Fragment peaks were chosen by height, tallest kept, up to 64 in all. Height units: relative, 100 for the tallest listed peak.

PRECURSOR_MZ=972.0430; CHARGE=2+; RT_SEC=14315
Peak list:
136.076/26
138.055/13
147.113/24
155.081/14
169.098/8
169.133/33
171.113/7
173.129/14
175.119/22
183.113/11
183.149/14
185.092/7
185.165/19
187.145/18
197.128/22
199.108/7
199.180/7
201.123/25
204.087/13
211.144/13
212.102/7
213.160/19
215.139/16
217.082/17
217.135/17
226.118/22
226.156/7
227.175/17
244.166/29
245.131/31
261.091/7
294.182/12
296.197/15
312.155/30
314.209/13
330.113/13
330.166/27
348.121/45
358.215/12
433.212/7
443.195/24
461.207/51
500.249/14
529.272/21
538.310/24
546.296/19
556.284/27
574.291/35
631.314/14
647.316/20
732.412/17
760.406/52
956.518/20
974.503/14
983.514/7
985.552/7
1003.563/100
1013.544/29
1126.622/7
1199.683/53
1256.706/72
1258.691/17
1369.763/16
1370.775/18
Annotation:
m/z 147.113: y1
m/z 244.166: y2
m/z 1003.563: y9
m/z 1199.683: y11
m/z 1256.706: y12
m/z 201.123: b2
m/z 330.166: b3
m/z 461.207: b4
m/z 574.291: b5
m/z 226.156: y2-H2O
m/z 985.552: y9-H2O
m/z 183.113: b2-H2O
m/z 312.155: b3-H2O
m/z 443.195: b4-H2O
m/z 556.284: b5-H2O
m/z 173.129: a2
m/z 433.212: a4
m/z 546.296: a5
m/z 155.081: internal GP
m/z 169.133: internal PV-CO
m/z 171.113: internal LG
m/z 183.149: internal LP-CO
m/z 185.092: internal PS
m/z 197.128: internal PV
m/z 199.180: internal LL-CO
m/z 211.144: internal LP
m/z 217.082: internal SE
m/z 217.135: internal ML-CO
m/z 227.175: internal LL
m/z 245.131: internal ML
m/z 261.091: internal EM
m/z 294.182: internal PVP
m/z 330.113: internal SEM-H2O
m/z 348.121: internal SEM
m/z 358.215: internal MLL
m/z 500.249: internal PPSFA
m/z 647.316: internal PPSFAF
Peptide: ISEMLLGPVPPSFAFLPK, near certain, 99%
Elemental formula: C94H147N19O23S | Calculated monoisotopic mass: 1942.0638 Da | Precursor mass error: +3.9 ppm | Species: Homo sapiens

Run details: The origin of the sample is Homo sapiens. Sample conditions: material: cell line; strain: JHOS4. The protease here was trypsin. The method of fragmentation was HCD.